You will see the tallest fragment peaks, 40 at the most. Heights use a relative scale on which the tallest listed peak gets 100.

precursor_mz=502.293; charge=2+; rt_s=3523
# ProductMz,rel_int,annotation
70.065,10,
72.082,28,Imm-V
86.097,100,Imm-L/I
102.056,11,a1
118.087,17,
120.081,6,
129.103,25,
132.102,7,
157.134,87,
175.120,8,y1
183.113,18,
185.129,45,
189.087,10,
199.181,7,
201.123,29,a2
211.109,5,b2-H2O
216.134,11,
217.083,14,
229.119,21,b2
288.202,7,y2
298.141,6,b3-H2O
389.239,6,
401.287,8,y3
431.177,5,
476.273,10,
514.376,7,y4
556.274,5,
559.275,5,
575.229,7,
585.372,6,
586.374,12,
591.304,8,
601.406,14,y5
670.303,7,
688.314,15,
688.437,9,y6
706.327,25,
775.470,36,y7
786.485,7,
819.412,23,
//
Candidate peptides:
1) EVSSSLILR, almost certain
Formula: C43H78N12O15 | Calculated mass: 1002.5710 Da | Explained intensity: 42% | Bonds covered: 7 of 8 | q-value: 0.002 | Neutral mass: 1002.571 Da

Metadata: The analysed material came from Homo sapiens. Protease: none. The spectra were recorded on orbitrap.